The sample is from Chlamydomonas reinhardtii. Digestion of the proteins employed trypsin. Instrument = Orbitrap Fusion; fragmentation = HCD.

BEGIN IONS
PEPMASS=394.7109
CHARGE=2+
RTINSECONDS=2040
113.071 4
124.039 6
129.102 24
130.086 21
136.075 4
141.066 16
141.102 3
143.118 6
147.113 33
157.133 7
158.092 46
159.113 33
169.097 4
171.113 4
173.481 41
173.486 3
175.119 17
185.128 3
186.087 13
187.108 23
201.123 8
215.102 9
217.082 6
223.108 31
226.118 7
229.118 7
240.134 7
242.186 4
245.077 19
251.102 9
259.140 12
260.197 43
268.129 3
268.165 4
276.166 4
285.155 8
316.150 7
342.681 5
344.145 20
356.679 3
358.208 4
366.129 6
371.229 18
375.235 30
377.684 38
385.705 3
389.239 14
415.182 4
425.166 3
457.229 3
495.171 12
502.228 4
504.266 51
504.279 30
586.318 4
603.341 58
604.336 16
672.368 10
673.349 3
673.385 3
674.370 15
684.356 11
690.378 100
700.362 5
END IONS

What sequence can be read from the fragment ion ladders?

Given a precursor m/z of 394.7109 and a charge of 2+, the neutral mass equals 787.407 Da.

y ions read from the C-terminal end; the starting point is water plus a proton (19.018):
y1 147.113: +128.095 = K
y2 260.197: +113.084 = L/I
y3 389.239: +129.042 = E
y4 504.266: +115.027 = D
y6 674.370: +170.104 = tentatively A + V, or G + L/I, order unknown
Taking the last y ion from MH+ leaves 114.04 = N

b ladder, starting at 1.007 for a proton, read from the N-terminus:
b2 186.087: +185.080 = tentatively A + N, or G + Q, order unknown
b3 285.155: +99.068 = V

b 186.087 plus y 674.370 differs from the neutral mass plus two protons by 71.04 = A

Match: NAVDELK, calculated mass 787.408 Da. Telling L from I takes more than these masses.

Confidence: near certain
Assignments:
504.266,y4
158.092,a2
260.197,y2
147.113,y1
129.102,y1-H2O
130.086,y1-NH3
344.145,VDE internal
371.229,y3-H2O
674.370,y6
389.239,y3
186.087,b2
285.155,b3
415.182,AVDE internal
242.186,y2-H2O
457.229,VDEL internal
385.705,p-H2O^2
268.129,b3-NH3
Probably mixed in: VSVEVTR/2 at m/z 395.23, with y1 175.119, b2 187.108, y2 276.166, y3 375.235, y4 504.279, y5 603.341, y6 690.378